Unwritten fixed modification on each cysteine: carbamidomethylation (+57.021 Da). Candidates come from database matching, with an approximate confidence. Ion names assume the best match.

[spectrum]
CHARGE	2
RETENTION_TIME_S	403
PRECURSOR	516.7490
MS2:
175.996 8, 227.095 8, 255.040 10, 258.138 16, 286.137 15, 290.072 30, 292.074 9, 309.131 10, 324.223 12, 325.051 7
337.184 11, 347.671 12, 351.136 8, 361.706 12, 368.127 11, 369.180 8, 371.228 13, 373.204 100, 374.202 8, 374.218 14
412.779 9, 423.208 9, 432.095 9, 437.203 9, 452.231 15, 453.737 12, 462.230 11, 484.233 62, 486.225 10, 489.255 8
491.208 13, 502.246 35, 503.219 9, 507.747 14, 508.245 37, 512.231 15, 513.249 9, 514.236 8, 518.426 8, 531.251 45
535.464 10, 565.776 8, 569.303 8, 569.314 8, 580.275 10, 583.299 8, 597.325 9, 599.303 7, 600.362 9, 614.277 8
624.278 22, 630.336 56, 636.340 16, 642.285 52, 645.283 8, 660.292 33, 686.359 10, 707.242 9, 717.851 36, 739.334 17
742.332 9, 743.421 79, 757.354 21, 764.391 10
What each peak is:
ion	m/z
y2-H2O+	258.138
b2+	290.072
LKE internal	371.228
y3+	373.204
y7++	452.231
y4-H2O+	484.233
y4+	502.246
prec-H2O++	507.747
prec-NH3++	508.245
b4-H2O+	513.249
b4-NH3+	514.236
b4+	531.251
y5+	630.336
b5-H2O+	642.285
b5+	660.292
b6-H2O+	739.334
y6+	743.421
b6+	757.354
Candidate peptides:
1. ECLKEPEK (firm)
Modifications: only the fixed ones
Theoretical neutral mass: 1031.4957 Da
Precursor error: -11.9 ppm
Explained intensity: 57%

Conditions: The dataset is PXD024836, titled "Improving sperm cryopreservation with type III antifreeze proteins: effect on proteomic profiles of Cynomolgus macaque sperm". Sample details: organism: Macaca fascicularis; material: sperm. Proteins were proteolysed with trypsin. Instrument for these spectra: timsTOF Pro.